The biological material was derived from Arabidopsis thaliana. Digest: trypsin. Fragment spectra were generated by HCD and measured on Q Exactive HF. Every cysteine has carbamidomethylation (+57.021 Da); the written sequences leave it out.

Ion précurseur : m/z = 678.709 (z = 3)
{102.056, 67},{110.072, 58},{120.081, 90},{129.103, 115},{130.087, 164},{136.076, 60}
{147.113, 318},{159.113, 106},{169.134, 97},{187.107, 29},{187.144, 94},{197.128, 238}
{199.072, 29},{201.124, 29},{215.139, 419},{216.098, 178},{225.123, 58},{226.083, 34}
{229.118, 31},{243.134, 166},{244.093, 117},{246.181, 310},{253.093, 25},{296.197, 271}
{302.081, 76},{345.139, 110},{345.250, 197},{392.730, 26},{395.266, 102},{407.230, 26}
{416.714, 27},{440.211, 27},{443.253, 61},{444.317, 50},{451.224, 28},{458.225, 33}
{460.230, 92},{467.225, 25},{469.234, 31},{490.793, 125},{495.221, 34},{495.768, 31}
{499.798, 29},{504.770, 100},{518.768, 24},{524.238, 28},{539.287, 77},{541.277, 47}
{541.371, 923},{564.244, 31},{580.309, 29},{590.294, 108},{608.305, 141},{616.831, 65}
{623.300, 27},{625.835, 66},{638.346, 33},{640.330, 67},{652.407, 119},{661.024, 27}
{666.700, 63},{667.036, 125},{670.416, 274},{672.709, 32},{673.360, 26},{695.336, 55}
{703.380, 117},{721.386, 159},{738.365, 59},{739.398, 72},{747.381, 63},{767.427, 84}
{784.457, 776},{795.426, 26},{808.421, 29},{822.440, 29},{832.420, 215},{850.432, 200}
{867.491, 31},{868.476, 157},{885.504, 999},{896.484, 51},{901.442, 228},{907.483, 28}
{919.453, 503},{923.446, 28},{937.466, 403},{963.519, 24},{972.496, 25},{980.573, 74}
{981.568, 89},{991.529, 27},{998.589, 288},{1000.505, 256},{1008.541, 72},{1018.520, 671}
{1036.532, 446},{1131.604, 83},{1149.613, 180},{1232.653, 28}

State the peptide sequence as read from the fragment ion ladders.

Precursor (3+) at m/z 678.709: neutral mass 2033.105 Da.

The y series is read from the C-terminus and starts from water plus a proton (19.018):
y1 147.113: +128.095 = K
y2 246.181: +99.068 = V
y3 345.250: +99.069 = V
y4 444.317: +99.067 = V
y5 541.371: +97.054 = P
y6 670.416: +129.045 = E
y7 784.457: +114.041 = N
y8 885.504: +101.047 = T
y9 998.589: +113.085 = L/I
Delta (MH+ - last y): 1035.52 = a gap (residues unknown)

From the N-terminus, the b series, with one proton (1.007) as its origin:
b2 243.134: +242.127 = a mass that would fit E + L/I, or K + N
b ion 608.305: +365.171 = a gap (residues unknown)
b ion 721.386: +113.081 = L/I
b ion 850.432: +129.046 = E
b ion 937.466: +87.034 = S
b ion 1036.532: +99.066 = V
b ion 1149.613: +113.081 = L/I

Sequence with mass gaps: [242.127][365.171]LESVLTNEPVVVK. L is written for L/I.

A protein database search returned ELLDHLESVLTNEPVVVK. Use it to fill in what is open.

Gap 242.127 -> EL (242.127)
Gap 365.171 -> LDH (365.170)
Its calculated mass is 2033.104 Da, and the precursor gives 2033.105.

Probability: 99%
Identified fragments: [(102.056, "a1+"), (110.072, "H immonium"), (129.103, "y1-H2O+"), (130.087, "y1-NH3+"), (147.113, "y1+"), (159.113, "SV-CO internal"), (169.134, "PV-CO internal"), (187.107, "SV internal"), (197.128, "PV internal"), (201.124, "LD-CO internal"), (215.139, "a2+"), (216.098, "TN internal"), (225.123, "b2-H2O+"), (226.083, "NE-H2O internal"), (229.118, "LD internal"), (243.134, "b2+"), (244.093, "NE internal"), (246.181, "y2+"), (253.093, "DH internal"), (296.197, "PVV internal"), (345.139, "TNE internal"), (345.250, "y3+"), (392.730, "y7++"), (395.266, "PVVV internal"), (416.714, "b7-H2O++"), (440.211, "NEPV internal"), (443.253, "y8++"), (444.317, "y4+"), (458.225, "LTNE internal"), (460.230, "b8-H2O++"), (467.225, "HLES internal"), (469.234, "b8++"), (490.793, "y9-H2O++"), (495.221, "DHLE internal"), (499.798, "y9++"), (518.768, "b9++"), (541.371, "y5+"), (580.309, "a5+"), (590.294, "b5-H2O+"), (608.305, "b5+"), (616.831, "b11-H2O++"), (625.835, "b11++"), (652.407, "y6-H2O+"), (670.416, "y6+"), (672.709, "p-H2O+++"), (703.380, "b6-H2O+"), (721.386, "b6+"), (738.365, "b13-H2O++"), (747.381, "b13++"), (767.427, "y7-NH3+"), (784.457, "y7+"), (822.440, "a7+"), (832.420, "b7-H2O+"), (850.432, "b7+"), (867.491, "y8-H2O+"), (868.476, "y8-NH3+"), (885.504, "y8+"), (919.453, "b8-H2O+"), (937.466, "b8+"), (980.573, "y9-H2O+"), (981.568, "y9-NH3+"), (998.589, "y9+"), (1008.541, "a9+"), (1018.520, "b9-H2O+"), (1036.532, "b9+"), (1131.604, "b10-H2O+"), (1149.613, "b10+"), (1232.653, "b11-H2O+")]